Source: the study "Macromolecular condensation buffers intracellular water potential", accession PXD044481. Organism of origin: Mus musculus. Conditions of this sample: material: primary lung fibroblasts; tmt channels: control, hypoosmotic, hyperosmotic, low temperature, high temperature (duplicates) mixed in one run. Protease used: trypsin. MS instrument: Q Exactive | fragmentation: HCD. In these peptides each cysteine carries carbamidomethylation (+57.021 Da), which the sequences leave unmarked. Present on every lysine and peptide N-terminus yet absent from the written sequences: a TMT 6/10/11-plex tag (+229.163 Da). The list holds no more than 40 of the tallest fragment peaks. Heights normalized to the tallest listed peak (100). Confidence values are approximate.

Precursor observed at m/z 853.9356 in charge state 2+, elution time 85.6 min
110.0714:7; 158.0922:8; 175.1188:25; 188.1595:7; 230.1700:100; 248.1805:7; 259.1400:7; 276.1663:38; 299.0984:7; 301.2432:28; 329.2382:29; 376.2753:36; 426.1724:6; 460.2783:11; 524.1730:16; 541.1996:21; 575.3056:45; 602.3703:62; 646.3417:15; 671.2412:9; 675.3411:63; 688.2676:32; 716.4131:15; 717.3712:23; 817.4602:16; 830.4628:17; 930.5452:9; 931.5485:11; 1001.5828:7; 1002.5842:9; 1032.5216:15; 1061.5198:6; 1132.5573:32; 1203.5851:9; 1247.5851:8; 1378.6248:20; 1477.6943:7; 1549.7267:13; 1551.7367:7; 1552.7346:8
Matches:
1. VMDAALSDGNVETR	99%
PTMs: only the fixed ones; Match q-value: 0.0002; Protein: HEAT repeat-containing protein 5A (Heatr5a, Q5PRF0)
Matched peaks:
110.0714:7 ?; 158.0922:8 y1-NH3; 175.1188:25 y1; 188.1595:7 ?; 230.1700:100 tag ion; 248.1805:7 ?; 259.1400:7 y2-NH3; 276.1663:38 y2; 299.0984:7 ?; 301.2432:28 a1; 329.2382:29 b1; 376.2753:36 ?; 426.1724:6 ?; 460.2783:11 b2; 524.1730:16 ?; 541.1996:21 ?; 575.3056:45 b3; 602.3703:62 ?; 646.3417:15 b4; 671.2412:9 ?; 675.3411:63 y6; 688.2676:32 ?; 716.4131:15 ?; 717.3712:23 ?; 817.4602:16 ?; 830.4628:17 b6; 930.5452:9 ?; 931.5485:11 ?; 1001.5828:7 ?; 1002.5842:9 ?; 1032.5216:15 b8; 1061.5198:6 y10; 1132.5573:32 y11; 1203.5851:9 b10; 1247.5851:8 y12; 1378.6248:20 y13; 1477.6943:7 ?; 1549.7267:13 ?; 1551.7367:7 ?; 1552.7346:8 ?